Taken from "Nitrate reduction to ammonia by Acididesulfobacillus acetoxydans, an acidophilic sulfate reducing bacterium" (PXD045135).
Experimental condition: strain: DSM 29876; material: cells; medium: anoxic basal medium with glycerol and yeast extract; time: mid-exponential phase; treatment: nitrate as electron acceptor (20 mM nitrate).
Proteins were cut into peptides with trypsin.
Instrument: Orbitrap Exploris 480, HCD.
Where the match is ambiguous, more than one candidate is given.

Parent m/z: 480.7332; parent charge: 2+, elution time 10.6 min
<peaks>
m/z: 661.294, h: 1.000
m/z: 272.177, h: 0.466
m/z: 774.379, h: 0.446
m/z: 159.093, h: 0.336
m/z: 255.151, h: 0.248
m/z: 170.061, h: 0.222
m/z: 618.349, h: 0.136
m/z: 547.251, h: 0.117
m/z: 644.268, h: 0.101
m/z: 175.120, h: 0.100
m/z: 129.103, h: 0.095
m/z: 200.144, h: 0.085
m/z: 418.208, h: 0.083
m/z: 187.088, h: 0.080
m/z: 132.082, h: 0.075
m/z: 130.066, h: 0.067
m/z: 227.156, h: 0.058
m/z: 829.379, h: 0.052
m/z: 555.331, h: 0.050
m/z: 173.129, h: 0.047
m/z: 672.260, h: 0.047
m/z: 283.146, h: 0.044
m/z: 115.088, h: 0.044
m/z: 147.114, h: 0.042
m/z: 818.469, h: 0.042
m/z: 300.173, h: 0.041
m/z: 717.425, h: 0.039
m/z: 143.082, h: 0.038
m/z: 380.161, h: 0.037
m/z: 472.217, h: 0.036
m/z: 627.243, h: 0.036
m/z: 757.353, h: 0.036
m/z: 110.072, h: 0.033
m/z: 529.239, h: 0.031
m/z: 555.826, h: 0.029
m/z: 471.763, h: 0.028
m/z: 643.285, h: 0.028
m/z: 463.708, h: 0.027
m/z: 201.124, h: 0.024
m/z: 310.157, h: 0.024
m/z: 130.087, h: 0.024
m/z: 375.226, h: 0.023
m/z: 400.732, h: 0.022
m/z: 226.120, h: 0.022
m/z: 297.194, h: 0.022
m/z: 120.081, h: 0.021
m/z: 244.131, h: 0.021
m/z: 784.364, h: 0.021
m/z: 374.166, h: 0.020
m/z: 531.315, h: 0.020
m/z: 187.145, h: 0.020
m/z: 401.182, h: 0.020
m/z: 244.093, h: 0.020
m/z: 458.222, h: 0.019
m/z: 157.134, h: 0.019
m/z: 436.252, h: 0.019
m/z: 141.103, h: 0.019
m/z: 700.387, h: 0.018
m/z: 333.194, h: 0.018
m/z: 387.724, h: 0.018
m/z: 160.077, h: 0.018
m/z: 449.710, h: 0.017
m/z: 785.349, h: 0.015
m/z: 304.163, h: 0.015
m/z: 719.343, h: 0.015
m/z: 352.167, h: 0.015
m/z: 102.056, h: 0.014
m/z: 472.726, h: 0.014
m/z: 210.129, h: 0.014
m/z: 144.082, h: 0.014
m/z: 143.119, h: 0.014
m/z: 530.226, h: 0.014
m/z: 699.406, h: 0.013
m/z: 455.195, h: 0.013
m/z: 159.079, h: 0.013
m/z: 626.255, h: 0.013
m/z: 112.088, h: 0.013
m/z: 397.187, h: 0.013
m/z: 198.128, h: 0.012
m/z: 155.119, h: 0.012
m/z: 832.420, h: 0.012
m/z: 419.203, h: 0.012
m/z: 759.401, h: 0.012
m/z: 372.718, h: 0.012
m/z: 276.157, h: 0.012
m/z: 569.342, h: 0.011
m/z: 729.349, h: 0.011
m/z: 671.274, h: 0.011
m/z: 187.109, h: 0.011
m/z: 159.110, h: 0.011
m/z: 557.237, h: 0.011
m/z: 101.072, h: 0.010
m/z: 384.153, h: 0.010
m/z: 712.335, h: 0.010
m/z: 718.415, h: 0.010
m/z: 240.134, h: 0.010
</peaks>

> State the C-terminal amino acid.
It is arginine (R).

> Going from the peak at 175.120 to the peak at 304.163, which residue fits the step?
The residue mass of glutamate (E) is 129.043, which matches the gap of 129.043.

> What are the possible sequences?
{"WINENER": "99%"}

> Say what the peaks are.
y5 = 661.294; a2 = 272.177; y6 = 774.379; imm. W = 159.093; y4 = 547.251; y5-17 = 644.268; y1 = 175.120; y3 = 418.208; b2 = 300.173; prec-17^2 = 472.217; y6-17 = 757.353; y4-18 = 529.239; y5-18 = 643.285; y3-17 = 401.182; NE internal = 244.093; y2 = 304.163; imm. E = 102.056; y4-17 = 530.226; imm. R-17 = 112.088; b3-17 = 397.187

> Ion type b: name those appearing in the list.
b2.

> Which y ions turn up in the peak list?
y1, y2, y3, y4, y5 and y6.